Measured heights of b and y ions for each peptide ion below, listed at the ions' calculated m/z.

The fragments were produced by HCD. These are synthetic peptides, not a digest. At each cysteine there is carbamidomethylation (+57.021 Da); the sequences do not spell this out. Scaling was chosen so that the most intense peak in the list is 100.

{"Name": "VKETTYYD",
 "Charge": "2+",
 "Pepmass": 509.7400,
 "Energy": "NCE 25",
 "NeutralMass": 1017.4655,
 "mzs": [919.404, 885.435, 791.309, 722.372, 662.267, 561.219, 559.309, 460.171, 458.261, 443.221, 361.690, 357.213, 297.108, 228.171, 134.045],
 "intensities": [14.0, 29.0, 3.7, 100.0, 1.0, 4.0, 9.6, 6.8, 7.1, 5.8, 4.6, 3.5, 70.0, 8.8, 41.1],
 "assignment": ["y7+", "b7+", "y6+", "b6+", "y5+", "y4+", "b5+", "y3+", "b4+", "b7++", "b6++", "b3+", "y2+", "b2+", "y1+"]}

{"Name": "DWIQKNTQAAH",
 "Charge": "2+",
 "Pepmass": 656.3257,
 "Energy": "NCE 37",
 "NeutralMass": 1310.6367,
 "mzs": [1010.538, 769.395, 641.300, 527.257, 426.210, 415.198, 302.114, 298.151, 227.114, 156.077],
 "intensities": [1.8, 5.9, 5.0, 5.3, 2.0, 7.3, 44.3, 7.2, 12.7, 100.0],
 "assignment": ["y9+", "y7+", "y6+", "y5+", "y4+", "b3+", "b2+", "y3+", "y2+", "y1+"]}

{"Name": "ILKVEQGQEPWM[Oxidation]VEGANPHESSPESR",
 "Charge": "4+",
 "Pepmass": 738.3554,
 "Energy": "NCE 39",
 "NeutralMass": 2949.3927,
 "mzs": [1396.609, 1267.566, 1210.545, 1139.508, 1025.465, 928.412, 842.424, 821.860, 791.353, 748.342, 698.808, 662.310, 634.287, 583.381, 575.278, 570.257, 513.236, 488.246, 464.710, 454.339, 355.270, 262.151, 227.175, 175.119],
 "intensities": [15.3, 27.3, 11.1, 20.5, 99.4, 34.4, 6.8, 7.6, 100.0, 17.6, 21.8, 92.1, 24.4, 10.9, 36.5, 7.4, 63.1, 41.1, 52.0, 24.7, 16.1, 87.5, 19.2, 58.1],
 "assignment": ["y13+", "y12+", "y11+", "y10+", "y9+", "y8+", "b14++", "y15++", "y7+", "y14++", "y13++", "y6+", "y12++", "b5+", "y5+", "y10++", "y9++", "y4+", "y8++", "b4+", "b3+", "y2+", "b2+", "y1+"]}

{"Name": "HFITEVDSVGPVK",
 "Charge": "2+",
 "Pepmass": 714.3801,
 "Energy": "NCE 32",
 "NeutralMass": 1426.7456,
 "mzs": [1290.694, 1281.647, 1143.626, 1085.526, 1030.542, 1028.505, 929.494, 842.404, 800.451, 727.377, 701.383, 628.309, 586.356, 572.316, 543.267, 499.324, 499.266, 465.222, 421.706, 400.255, 398.219, 364.192, 343.234, 285.135, 246.181, 147.113],
 "intensities": [19.1, 1.0, 46.5, 7.1, 33.3, 1.7, 10.1, 5.2, 9.3, 4.3, 10.3, 6.9, 19.5, 0.4, 0.7, 9.0, 2.3, 0.6, 0.4, 57.7, 17.0, 0.5, 17.7, 100.0, 2.2, 12.3],
 "assignment": ["y12+", "b12+", "y11+", "b10+", "y10+", "b9+", "y9+", "b7+", "y8+", "b6+", "y7+", "b5+", "y6+", "y11++", "b10++", "y5+", "b4+", "b8++", "b7++", "y4+", "b3+", "b6++", "y3+", "b2+", "y2+", "y1+"]}

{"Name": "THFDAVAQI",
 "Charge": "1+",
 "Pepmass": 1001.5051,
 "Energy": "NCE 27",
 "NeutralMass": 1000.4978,
 "mzs": [900.457, 870.410, 742.352, 671.315, 572.246, 501.209, 386.182, 239.114],
 "intensities": [5.8, 44.4, 61.6, 100.0, 70.1, 28.7, 22.2, 32.2],
 "assignment": ["y8+", "b8+", "b7+", "b6+", "b5+", "b4+", "b3+", "b2+"]}

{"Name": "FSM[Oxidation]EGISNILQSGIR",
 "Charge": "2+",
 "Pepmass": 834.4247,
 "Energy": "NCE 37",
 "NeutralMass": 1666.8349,
 "mzs": [1286.706, 1157.664, 1100.642, 995.450, 987.558, 900.526, 786.483, 681.291, 673.399, 568.207, 560.315, 511.186, 432.257, 382.143, 345.224, 288.203, 235.108, 175.119],
 "intensities": [22.6, 43.8, 16.9, 0.7, 100.0, 27.7, 15.5, 1.3, 39.7, 4.6, 21.6, 3.3, 21.1, 5.7, 7.9, 1.8, 3.5, 13.2],
 "assignment": ["y12+", "y11+", "y10+", "b9+", "y9+", "y8+", "y7+", "b6+", "y6+", "b5+", "y5+", "b4+", "y4+", "b3+", "y3+", "y2+", "b2+", "y1+"]}

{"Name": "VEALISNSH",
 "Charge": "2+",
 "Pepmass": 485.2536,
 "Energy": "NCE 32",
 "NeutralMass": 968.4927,
 "mzs": [870.432, 741.389, 670.352, 557.268, 444.184, 413.239, 357.152, 335.680, 300.155, 279.138, 243.109, 229.118, 156.077],
 "intensities": [10.7, 57.1, 25.6, 62.4, 80.3, 6.9, 17.4, 1.0, 58.2, 1.7, 29.3, 100.0, 39.4],
 "assignment": ["y8+", "y7+", "y6+", "y5+", "y4+", "b4+", "y3+", "y6++", "b3+", "y5++", "y2+", "b2+", "y1+"]}

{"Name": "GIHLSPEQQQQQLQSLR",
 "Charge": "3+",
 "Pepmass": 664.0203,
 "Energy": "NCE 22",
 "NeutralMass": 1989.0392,
 "mzs": [1000.553, 990.500, 872.495, 862.442, 808.413, 744.436, 741.887, 734.383, 687.842, 623.812, 616.378, 564.810, 559.783, 508.288, 503.294, 500.780, 495.754, 436.751, 431.725, 421.256, 375.235, 367.695, 308.172, 288.203, 175.119, 171.113],
 "intensities": [40.6, 30.8, 88.0, 49.6, 70.1, 98.4, 21.7, 44.8, 61.0, 55.5, 69.9, 27.1, 48.4, 53.7, 75.8, 24.1, 63.3, 14.8, 41.1, 21.0, 100.0, 17.0, 13.3, 18.2, 45.7, 25.5],
 "assignment": ["y8+", "b9+", "y7+", "b8+", "b14++", "y6+", "y12++", "b7+", "b12++", "b11++", "y5+", "y9++", "b10++", "b5+", "y4+", "y8++", "b9++", "y7++", "b8++", "b4+", "y3+", "b7++", "b3+", "y2+", "y1+", "b2+"]}

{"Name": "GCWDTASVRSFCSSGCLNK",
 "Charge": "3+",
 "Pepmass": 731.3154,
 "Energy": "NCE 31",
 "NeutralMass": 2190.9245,
 "mzs": [987.943, 894.904, 837.390, 786.867, 765.356, 751.348, 707.832, 658.298, 591.292, 374.240, 261.156, 218.059, 147.113],
 "intensities": [100.0, 99.1, 73.5, 49.6, 13.7, 46.1, 5.8, 6.8, 5.6, 14.4, 26.6, 71.6, 31.5],
 "assignment": ["y17++", "y16++", "y15++", "y14++", "y7+", "y13++", "y12++", "y11++", "y5+", "y3+", "y2+", "b2+", "y1+"]}